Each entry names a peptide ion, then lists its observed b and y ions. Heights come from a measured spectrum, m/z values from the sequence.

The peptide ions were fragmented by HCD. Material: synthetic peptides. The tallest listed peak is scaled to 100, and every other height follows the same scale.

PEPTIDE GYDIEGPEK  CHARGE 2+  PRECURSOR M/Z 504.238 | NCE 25
147.11 : 3 [y1], 221.09 : 26 [b2], 276.16 : 1 [y2]
336.12 : 27 [b3], 336.68 : 1 [y6^2], 373.21 : 3 [y3]
394.20 : 1 [y7^2], 430.23 : 25 [y4], 449.20 : 3 [b4]
475.73 : 3 [y8^2], 559.27 : 32 [y5], 578.25 : 2 [b5]
635.27 : 1 [b6], 672.36 : 27 [y6], 787.38 : 100 [y7]
861.36 : 1 [b8]

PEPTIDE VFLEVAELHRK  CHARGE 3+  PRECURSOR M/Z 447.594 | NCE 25
147.11 : 1 [y1], 247.14 : 15 [b2], 277.18 : 1 [y4^2]
303.21 : 2 [y2], 341.70 : 1 [y5^2], 360.23 : 1 [b3]
377.22 : 3 [y6^2], 426.76 : 13 [y7^2], 440.27 : 4 [y3]
489.27 : 1 [b4], 491.28 : 20 [y8^2], 547.82 : 100 [y9^2]
553.36 : 4 [y4], 621.35 : 55 [y10^2], 682.40 : 5 [y5]
753.44 : 10 [y6], 852.51 : 7 [y7], 981.55 : 3 [y8]

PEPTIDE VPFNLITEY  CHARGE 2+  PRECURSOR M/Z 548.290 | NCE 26
182.08 : 100 [y1], 197.13 : 5 [b2], 311.12 : 8 [y2]
344.20 : 2 [b3], 412.17 : 15 [y3], 458.24 : 4 [b4]
571.32 : 22 [b5], 684.41 : 33 [b6], 785.46 : 15 [b7]
914.50 : 36 [b8]

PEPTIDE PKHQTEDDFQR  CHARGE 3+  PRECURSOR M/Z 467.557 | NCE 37
175.12 : 74 [y1], 226.15 : 22 [b2], 246.14 : 4 [b4^2]
296.66 : 3 [b5^2], 303.18 : 33 [y2], 361.19 : 2 [b6^2]
363.21 : 9 [b3], 450.25 : 100 [y3], 565.27 : 73 [y4]
588.26 : 8 [y9^2], 680.30 : 82 [y5], 809.34 : 32 [y6]
910.39 : 26 [y7], 1038.45 : 12 [y8]

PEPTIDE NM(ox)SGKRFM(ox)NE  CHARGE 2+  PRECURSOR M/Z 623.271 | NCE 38
148.06 : 25 [y1], 262.09 : 84 [b2], 492.72 : 32 [b8^2]
492.73 : 32 [y8^2], 566.25 : 23 [y9^2], 690.34 : 13 [b6]
712.31 : 22 [y5], 837.40 : 14 [b7], 897.42 : 41 [y7]
984.46 : 100 [y8]

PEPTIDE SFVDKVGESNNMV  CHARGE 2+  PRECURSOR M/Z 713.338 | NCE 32
118.09 : 2 [y1], 235.11 : 100 [b2], 249.13 : 22 [y2]
334.18 : 16 [b3], 363.17 : 2 [y3], 449.20 : 14 [b4]
532.26 : 4 [b10^2], 577.30 : 8 [b5], 589.28 : 19 [b11^2]
654.80 : 10 [b12^2], 676.37 : 38 [b6], 733.39 : 8 [b7]
750.31 : 2 [y7], 849.38 : 5 [y8], 862.43 : 14 [b8]
949.46 : 5 [b9], 977.47 : 7 [y9], 1063.51 : 21 [b10]
1092.50 : 22 [y10], 1177.55 : 37 [b11], 1191.57 : 16 [y11]

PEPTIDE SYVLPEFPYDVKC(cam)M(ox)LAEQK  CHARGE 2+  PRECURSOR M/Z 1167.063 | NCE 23
251.10 : 10 [b2], 275.17 : 5 [y2], 350.17 : 42 [b3]
404.21 : 2 [y3], 463.26 : 15 [b4], 475.25 : 3 [y4]
588.34 : 2 [y5], 689.35 : 5 [b6], 735.37 : 1 [y6]
822.89 : 4 [y13^2], 836.42 : 12 [b7], 895.40 : 5 [y7]
933.47 : 1 [b8], 935.94 : 100 [y15^2], 992.48 : 25 [y16^2]
1023.50 : 4 [y8], 1042.02 : 7 [y17^2], 1094.01 : 3 [b18^2]
1122.56 : 11 [y9], 1123.55 : 5 [y18^2], 1211.56 : 4 [b10]
1237.59 : 2 [y10], 1310.63 : 2 [b11], 1497.71 : 24 [y12]
1644.78 : 6 [y13], 1773.82 : 2 [y14], 1858.88 : 3 [b15]
1870.87 : 27 [y15], 1929.91 : 1 [b16]

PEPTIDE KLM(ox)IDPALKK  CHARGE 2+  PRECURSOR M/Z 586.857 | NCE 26
147.11 : 18 [y1], 242.19 : 12 [b2], 275.21 : 19 [y2]
357.70 : 1 [b6^2], 388.29 : 6 [y3], 389.22 : 4 [b3]
459.33 : 1 [y4], 466.27 : 4 [y8^2], 502.31 : 4 [b4]
513.80 : 2 [b9^2], 522.81 : 26 [y9^2], 556.38 : 100 [y5]
617.33 : 88 [b5], 671.41 : 6 [y6], 714.39 : 1 [b6]
784.49 : 10 [y7], 785.42 : 15 [b7], 898.51 : 51 [b8]
931.53 : 19 [y8], 1026.60 : 16 [b9], 1044.61 : 17 [y9]

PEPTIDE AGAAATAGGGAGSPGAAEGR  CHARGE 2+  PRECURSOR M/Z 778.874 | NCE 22
175.12 : 4 [y1], 232.14 : 12 [y2], 271.14 : 18 [b4]
342.18 : 31 [b5], 361.18 : 7 [y3], 432.22 : 14 [y4]
443.22 : 19 [b6], 514.26 : 39 [b7], 571.28 : 16 [b8]
608.29 : 8 [y15^2], 628.30 : 14 [b9], 643.81 : 13 [y16^2]
657.33 : 82 [y7], 679.33 : 7 [y17^2], 685.33 : 10 [b10]
714.84 : 6 [y18^2], 744.36 : 22 [y8], 756.36 : 33 [b11]
801.38 : 53 [y9], 813.38 : 12 [b12], 872.42 : 19 [y10]
900.42 : 42 [b13], 929.44 : 27 [y11], 986.47 : 36 [y12]
1043.49 : 100 [y13], 1114.52 : 40 [y14], 1125.53 : 8 [b16]
1196.57 : 7 [b17], 1215.57 : 35 [y15], 1286.61 : 11 [y16]

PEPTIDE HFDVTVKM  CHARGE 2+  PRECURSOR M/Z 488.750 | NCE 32
150.06 : 29 [y1], 278.15 : 100 [y2], 285.13 : 77 [b2]
300.64 : 2 [b5^2], 377.22 : 9 [y3], 400.16 : 46 [b3]
414.22 : 3 [b7^2], 478.27 : 6 [y4], 499.23 : 66 [b4]
577.34 : 4 [y5], 600.28 : 77 [b5], 692.36 : 13 [y6]
699.35 : 51 [b6], 827.44 : 5 [b7], 839.43 : 20 [y7]

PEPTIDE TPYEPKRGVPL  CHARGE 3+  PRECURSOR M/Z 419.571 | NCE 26
132.10 : 2 [y1], 199.11 : 8 [b2], 229.15 : 38 [y2]
362.17 : 3 [b3], 383.75 : 34 [y7^2], 448.27 : 4 [y8^2]
491.21 : 5 [b4], 514.78 : 14 [b9^2], 529.80 : 52 [y9^2]
541.35 : 1 [y5], 563.31 : 1 [b10^2], 578.33 : 100 [y10^2]
669.44 : 1 [y6], 766.49 : 20 [y7], 895.54 : 6 [y8]
1058.60 : 2 [y9]

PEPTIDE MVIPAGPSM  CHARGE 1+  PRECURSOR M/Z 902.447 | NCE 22
231.12 : 1 [b2], 334.14 : 2 [y3], 344.20 : 3 [b3]
391.16 : 3 [y4], 441.25 : 1 [b4], 462.20 : 1 [y5]
512.29 : 3 [b5], 559.25 : 100 [y6], 569.31 : 9 [b6]
666.36 : 1 [b7], 672.34 : 10 [y7], 753.40 : 2 [b8]

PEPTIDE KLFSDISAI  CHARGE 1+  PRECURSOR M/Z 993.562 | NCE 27
242.19 : 3 [b2], 389.25 : 15 [b3], 476.29 : 9 [b4]
591.31 : 60 [b5], 704.40 : 100 [b6], 752.38 : 8 [y7]
791.43 : 56 [b7], 862.47 : 84 [b8], 865.47 : 3 [y8]